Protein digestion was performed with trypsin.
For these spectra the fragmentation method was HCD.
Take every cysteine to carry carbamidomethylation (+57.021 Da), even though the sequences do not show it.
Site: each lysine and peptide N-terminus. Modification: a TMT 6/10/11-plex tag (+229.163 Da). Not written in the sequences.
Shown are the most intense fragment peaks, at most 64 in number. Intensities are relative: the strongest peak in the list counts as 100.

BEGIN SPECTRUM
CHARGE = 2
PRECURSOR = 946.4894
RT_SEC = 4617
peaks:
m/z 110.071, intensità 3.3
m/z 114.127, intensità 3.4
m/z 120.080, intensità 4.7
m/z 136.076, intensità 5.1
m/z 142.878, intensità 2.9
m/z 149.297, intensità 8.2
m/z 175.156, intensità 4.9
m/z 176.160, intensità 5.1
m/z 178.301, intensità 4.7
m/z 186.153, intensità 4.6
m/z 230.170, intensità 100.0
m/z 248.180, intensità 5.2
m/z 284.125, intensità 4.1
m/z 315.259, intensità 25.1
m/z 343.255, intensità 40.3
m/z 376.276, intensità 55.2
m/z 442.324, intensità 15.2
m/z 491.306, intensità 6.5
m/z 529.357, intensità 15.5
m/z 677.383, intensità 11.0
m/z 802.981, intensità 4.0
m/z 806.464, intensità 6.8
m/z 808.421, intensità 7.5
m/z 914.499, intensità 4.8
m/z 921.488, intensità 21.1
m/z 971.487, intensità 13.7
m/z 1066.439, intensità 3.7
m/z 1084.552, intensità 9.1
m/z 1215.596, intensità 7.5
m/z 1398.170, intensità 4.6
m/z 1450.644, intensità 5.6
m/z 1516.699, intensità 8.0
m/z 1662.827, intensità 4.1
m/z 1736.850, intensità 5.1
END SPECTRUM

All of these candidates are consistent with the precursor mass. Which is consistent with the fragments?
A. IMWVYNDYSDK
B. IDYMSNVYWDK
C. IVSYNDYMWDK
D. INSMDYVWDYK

C

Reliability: 99%
Marked peaks: 376.276 -> y1, 491.306 -> y2, 677.383 -> y3, 808.421 -> y4, 971.487 -> y5, 1450.644 -> y9, 343.255 -> b1, 442.324 -> b2, 529.357 -> b3, 806.464 -> b5, 921.488 -> b6, 1084.552 -> b7, 1215.596 -> b8, 1516.699 -> b10, 315.259 -> a1, 136.076 -> immonium Y, 230.170 -> intact tag